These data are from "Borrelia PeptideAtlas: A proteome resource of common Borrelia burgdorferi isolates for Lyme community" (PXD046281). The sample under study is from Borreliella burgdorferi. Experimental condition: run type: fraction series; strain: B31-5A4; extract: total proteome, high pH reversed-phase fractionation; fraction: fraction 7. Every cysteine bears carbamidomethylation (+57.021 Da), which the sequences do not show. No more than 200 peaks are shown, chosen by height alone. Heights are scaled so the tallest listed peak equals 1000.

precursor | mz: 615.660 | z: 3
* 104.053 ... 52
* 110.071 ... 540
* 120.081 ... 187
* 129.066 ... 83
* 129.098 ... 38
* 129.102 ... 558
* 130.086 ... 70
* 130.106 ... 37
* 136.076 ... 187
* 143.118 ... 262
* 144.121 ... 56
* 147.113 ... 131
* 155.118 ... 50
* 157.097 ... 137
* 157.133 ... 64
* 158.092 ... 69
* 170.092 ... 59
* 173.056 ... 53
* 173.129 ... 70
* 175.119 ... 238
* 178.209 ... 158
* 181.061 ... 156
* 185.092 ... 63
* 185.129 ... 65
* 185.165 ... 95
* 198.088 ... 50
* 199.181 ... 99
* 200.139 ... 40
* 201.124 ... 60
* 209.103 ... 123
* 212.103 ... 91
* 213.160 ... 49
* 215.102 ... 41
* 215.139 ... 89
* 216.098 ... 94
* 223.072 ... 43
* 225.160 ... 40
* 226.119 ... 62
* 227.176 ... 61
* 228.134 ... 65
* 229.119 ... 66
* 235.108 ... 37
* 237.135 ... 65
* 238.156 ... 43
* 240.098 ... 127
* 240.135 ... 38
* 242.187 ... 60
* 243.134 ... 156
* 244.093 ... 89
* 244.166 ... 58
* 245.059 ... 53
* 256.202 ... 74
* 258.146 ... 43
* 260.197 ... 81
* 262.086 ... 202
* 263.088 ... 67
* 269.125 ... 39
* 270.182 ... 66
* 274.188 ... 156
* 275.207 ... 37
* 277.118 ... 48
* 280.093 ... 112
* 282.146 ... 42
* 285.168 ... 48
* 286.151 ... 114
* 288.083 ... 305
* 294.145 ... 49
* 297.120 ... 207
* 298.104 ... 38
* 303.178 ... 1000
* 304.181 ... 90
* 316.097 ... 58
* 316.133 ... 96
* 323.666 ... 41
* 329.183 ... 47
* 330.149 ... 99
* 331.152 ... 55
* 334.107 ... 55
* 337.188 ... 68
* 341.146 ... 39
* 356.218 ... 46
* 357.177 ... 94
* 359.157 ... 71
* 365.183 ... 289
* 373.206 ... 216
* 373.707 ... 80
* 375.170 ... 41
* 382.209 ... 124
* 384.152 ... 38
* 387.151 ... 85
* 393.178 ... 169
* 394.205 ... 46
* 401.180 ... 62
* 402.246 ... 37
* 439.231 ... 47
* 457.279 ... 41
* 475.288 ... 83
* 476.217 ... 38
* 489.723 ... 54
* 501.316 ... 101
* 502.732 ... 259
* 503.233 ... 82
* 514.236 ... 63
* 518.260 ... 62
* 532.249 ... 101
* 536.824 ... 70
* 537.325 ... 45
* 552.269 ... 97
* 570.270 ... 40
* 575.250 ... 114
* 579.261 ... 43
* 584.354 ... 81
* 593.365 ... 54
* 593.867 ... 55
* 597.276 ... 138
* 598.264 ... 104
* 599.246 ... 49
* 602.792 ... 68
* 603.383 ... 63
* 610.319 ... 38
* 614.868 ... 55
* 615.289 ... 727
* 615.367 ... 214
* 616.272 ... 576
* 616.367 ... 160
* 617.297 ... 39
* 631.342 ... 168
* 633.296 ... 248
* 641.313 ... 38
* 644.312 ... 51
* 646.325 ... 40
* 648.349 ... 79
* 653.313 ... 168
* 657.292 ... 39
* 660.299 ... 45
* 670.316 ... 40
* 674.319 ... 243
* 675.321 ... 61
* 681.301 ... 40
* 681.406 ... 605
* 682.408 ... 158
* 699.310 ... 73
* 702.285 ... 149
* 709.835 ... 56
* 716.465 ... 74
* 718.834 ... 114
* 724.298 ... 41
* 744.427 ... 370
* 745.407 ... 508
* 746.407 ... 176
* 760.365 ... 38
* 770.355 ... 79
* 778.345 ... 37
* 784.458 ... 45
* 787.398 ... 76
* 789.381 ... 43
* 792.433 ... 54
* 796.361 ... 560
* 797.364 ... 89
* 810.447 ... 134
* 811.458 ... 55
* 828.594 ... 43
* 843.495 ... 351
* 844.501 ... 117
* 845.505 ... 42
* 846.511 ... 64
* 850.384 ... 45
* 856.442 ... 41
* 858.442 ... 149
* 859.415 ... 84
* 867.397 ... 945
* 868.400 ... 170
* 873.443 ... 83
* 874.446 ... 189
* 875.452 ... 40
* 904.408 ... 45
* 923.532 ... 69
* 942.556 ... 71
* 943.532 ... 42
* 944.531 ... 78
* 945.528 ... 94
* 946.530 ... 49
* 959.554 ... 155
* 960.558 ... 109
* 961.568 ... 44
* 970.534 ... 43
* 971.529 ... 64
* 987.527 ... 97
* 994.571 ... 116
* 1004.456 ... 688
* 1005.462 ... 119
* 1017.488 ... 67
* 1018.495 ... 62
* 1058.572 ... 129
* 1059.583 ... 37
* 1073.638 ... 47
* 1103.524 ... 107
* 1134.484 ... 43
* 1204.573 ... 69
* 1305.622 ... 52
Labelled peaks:
m/z 175.119: y1 +R
m/z 402.246: y3 +NL
m/z 501.316: y4 +V
m/z 648.349: y5 +M(ox)
m/z 745.407: y6 +P
m/z 373.206: y6(2+)
m/z 874.446: y7 +E
m/z 987.527: y8 +I
m/z 1058.572: y9 +A
m/z 575.250: b5
m/z 674.319: b6 +V
m/z 787.398: b7 +L
m/z 858.442: b8 +A
m/z 971.529: b9 +I
m/z 158.092: y1-NH3
m/z 584.354: y5-CH4SO
m/z 681.406: y6-CH4SO
m/z 810.447: y7-CH4SO
m/z 856.442: y7-H2O
m/z 923.532: y8-CH4SO
m/z 994.571: y9-CH4SO
m/z 610.319: b6-CH4SO
m/z 657.292: b6-NH3
m/z 646.325: a6
m/z 943.532: a9
m/z 104.053: immonium M
m/z 373.707: y6(2+)+i
m/z 675.321: b6+i
m/z 682.408: y6-CH4SO+i
m/z 746.407: y6+i
m/z 811.458: y7-CH4SO+i
m/z 875.452: y7+i
m/z 1059.583: y9+i
Leading candidate: IQEGM(ox)VLAIEPM(ox)VNLR, probability 0.98
Modified residues: oxidation on M5 and oxidation on M12; Calculated monoisotopic mass: 1843.9536 Da; Share of listed intensity explained: 18%; Precursor neutral mass: 1843.958 Da; Residues whose order the peaks leave open: I1-M5, N14-L15